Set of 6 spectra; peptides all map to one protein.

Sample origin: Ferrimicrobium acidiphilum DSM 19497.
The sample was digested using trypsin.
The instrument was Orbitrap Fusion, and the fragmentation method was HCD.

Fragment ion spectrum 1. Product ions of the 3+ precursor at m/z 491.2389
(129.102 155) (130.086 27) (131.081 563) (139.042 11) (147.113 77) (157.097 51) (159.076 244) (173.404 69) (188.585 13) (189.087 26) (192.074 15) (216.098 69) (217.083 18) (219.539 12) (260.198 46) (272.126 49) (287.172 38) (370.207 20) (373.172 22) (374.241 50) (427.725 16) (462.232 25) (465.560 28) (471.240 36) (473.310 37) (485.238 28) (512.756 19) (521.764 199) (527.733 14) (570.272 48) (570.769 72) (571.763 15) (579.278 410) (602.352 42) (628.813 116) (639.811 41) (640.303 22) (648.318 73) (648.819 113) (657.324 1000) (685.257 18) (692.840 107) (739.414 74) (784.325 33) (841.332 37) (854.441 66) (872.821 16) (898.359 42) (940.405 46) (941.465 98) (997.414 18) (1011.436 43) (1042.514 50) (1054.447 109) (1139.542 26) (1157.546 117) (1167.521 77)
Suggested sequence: SAGVDTSDHEVNIK
Confidence: 99%
Runners-up: -
Fragment assignments: 147.113 -> y1+, 260.198 -> y2+, 374.241 -> y3+, 473.310 -> y4+, 602.352 -> y5+, 739.414 -> y6+, 370.207 -> y6++, 854.441 -> y7+, 427.725 -> y7++, 941.465 -> y8+, 471.240 -> y8++, 1042.514 -> y9+, 521.764 -> y9++, 1157.546 -> y10+, 579.278 -> y10++, 628.813 -> y11++, 657.324 -> y12++, 692.840 -> y13++, 159.076 -> b2+, 216.098 -> b3+, 129.102 -> y1-H2O+, 130.086 -> y1-NH3+, 462.232 -> y8-H2O++, 512.756 -> y9-H2O++, 1139.542 -> y10-H2O+, 570.272 -> y10-H2O++, 570.769 -> y10-NH3++, 648.318 -> y12-H2O++, 131.081 -> a2+, 485.238 -> parent-H2O+++, 157.097 -> internal-GV, 189.087 -> internal-TS, 217.083 -> internal-DT, 272.126 -> internal-GVD, 373.172 -> internal-GVDT, 648.819 -> y12-H2O++ isotope

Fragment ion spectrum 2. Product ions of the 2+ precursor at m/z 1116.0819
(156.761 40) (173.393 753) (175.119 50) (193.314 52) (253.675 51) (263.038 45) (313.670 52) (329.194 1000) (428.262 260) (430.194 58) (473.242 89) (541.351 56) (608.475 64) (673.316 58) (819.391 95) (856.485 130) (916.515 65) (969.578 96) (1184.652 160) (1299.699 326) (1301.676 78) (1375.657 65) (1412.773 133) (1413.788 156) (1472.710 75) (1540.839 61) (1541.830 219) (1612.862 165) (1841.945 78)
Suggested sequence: EFLTQAQ[+0.9840]IDSQISDLLVPGR
Confidence: 90%
Runners-up: -
Fragment assignments: 175.119 -> y1+, 329.194 -> y3+, 428.262 -> y4+, 541.351 -> y5+, 856.485 -> y8+, 969.578 -> y9+, 1184.652 -> y11+, 1299.699 -> y12+, 1412.773 -> y13+, 1541.830 -> y14+, 1612.862 -> y15+, 1841.945 -> y17+, 819.391 -> b7+, 1375.657 -> b12+, 473.242 -> b4-H2O+, 673.316 -> b6-NH3+, 430.194 -> internal-TQAQ[+0.9840], 1413.788 -> y13+ isotope

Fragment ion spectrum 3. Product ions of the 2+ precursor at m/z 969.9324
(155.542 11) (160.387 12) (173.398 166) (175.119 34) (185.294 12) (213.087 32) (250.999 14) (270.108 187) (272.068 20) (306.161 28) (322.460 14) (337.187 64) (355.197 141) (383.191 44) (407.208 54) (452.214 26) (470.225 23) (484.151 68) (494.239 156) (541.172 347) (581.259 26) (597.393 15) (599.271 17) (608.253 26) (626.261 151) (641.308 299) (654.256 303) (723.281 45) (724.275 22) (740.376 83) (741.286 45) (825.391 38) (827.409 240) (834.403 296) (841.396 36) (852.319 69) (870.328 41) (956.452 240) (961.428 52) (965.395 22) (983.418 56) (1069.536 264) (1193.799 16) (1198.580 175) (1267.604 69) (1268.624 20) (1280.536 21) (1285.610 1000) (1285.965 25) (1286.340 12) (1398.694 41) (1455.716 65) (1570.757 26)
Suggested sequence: C[+57.0215]Q[-17.0265]PDGISELESVFSTMR
Confidence: 90%
Runners-up: -
Fragment assignments: 175.119 -> y1+, 306.161 -> y2+, 407.208 -> y3+, 494.239 -> y4+, 641.308 -> y5+, 740.376 -> y6+, 827.409 -> y7+, 956.452 -> y8+, 1069.536 -> y9+, 1198.580 -> y10+, 1285.610 -> y11+, 1398.694 -> y12+, 1455.716 -> y13+, 1570.757 -> y14+, 834.403 -> y15++, 272.068 -> b2+, 484.151 -> b4+, 541.172 -> b5+, 654.256 -> b6+, 741.286 -> b7+, 870.328 -> b8+, 983.418 -> b9+, 1267.604 -> y11-H2O+, 825.391 -> y15-H2O++, 723.281 -> b7-H2O+, 852.319 -> b8-H2O+, 1280.536 -> b12-H2O+, 626.261 -> a6+, 961.428 -> parent-NH3++, 213.087 -> internal-PD, 270.108 -> internal-PDG, 383.191 -> internal-PDGI, 470.225 -> internal-PDGIS, 599.271 -> internal-PDGISE

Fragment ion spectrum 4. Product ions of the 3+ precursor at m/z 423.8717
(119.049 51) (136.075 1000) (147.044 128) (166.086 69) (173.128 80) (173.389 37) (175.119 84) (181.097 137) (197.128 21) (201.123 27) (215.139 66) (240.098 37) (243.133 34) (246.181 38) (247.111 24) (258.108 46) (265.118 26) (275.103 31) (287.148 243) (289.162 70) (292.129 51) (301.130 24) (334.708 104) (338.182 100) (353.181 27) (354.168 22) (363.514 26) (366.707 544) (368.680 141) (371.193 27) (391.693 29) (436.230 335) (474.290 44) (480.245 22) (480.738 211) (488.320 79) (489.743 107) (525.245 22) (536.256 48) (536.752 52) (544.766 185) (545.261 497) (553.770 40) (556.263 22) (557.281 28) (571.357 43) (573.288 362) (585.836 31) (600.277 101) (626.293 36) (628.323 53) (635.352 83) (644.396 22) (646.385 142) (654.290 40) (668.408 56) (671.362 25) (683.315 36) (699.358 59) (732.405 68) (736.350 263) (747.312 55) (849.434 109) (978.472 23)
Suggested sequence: YQQ[+0.9840]LYHFNR
Confidence: 99%
Runners-up: -
Fragment assignments: 175.119 -> y1+, 289.162 -> y2+, 436.230 -> y3+, 573.288 -> y4+, 287.148 -> y4++, 736.350 -> y5+, 368.680 -> y5++, 849.434 -> y6+, 978.472 -> y7+, 489.743 -> y7++, 553.770 -> y8++, 292.129 -> b2+, 556.263 -> y4-NH3+, 545.261 -> y8-NH3++, 275.103 -> b2-NH3+, 215.139 -> internal-Q[+0.9840]L-CO, 243.133 -> internal-Q[+0.9840]L, 258.108 -> internal-QQ[+0.9840], 301.130 -> internal-YH, 371.193 -> internal-QQ[+0.9840]L, 136.075 -> Imm-Y

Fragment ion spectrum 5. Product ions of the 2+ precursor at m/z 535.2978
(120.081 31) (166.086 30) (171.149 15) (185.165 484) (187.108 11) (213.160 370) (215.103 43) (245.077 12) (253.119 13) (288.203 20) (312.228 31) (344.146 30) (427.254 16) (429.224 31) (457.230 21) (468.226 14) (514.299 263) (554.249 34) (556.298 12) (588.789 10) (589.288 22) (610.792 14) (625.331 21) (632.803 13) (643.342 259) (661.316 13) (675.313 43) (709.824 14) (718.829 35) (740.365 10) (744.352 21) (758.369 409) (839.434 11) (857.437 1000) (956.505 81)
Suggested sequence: LVVDEPERL
Confidence: 99%
Runners-up: -
Fragment assignments: 288.203 -> y2+, 514.299 -> y4+, 643.342 -> y5+, 758.369 -> y6+, 857.437 -> y7+, 429.224 -> y7++, 956.505 -> y8+, 213.160 -> b2+, 312.228 -> b3+, 427.254 -> b4+, 556.298 -> b5+, 625.331 -> y5-H2O+, 740.365 -> y6-H2O+, 839.434 -> y7-H2O+, 185.165 -> a2+, 187.108 -> internal-VD-CO, 215.103 -> internal-VD, 245.077 -> internal-DE, 344.146 -> internal-VDE

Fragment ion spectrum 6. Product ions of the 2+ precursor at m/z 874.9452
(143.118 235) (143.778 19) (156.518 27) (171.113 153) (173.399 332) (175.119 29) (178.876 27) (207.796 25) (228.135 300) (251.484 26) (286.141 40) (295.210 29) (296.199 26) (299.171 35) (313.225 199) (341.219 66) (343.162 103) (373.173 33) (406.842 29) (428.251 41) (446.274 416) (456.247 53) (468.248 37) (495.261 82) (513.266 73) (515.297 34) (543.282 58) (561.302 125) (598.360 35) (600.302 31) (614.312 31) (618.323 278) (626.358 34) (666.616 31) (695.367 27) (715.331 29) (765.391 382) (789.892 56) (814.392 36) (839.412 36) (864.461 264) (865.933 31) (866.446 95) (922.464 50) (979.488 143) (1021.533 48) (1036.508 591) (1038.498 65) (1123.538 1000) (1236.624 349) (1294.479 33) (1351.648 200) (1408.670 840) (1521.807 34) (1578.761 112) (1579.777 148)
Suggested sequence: AVGIGDLSGDVFGN[+0.9840]GTLR
Confidence: 99%
Runners-up: -
Fragment assignments: 175.119 -> y1+, 446.274 -> y4+, 561.302 -> y5+, 618.323 -> y6+, 765.391 -> y7+, 864.461 -> y8+, 979.488 -> y9+, 1036.508 -> y10+, 1123.538 -> y11+, 1236.624 -> y12+, 1351.648 -> y13+, 1408.670 -> y14+, 789.892 -> y16++, 171.113 -> b2+, 228.135 -> b3+, 341.219 -> b4+, 513.266 -> b6+, 626.358 -> b7+, 495.261 -> b6-H2O+, 695.367 -> b8-H2O+, 143.118 -> a2+, 313.225 -> a4+, 598.360 -> a7+, 865.933 -> parent-H2O++, 286.141 -> internal-IGD, 343.162 -> internal-GIGD, 373.173 -> internal-GDLS

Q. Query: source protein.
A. NAD-specific glutamate dehydrogenase (gdhB, A0A0D8FYP6).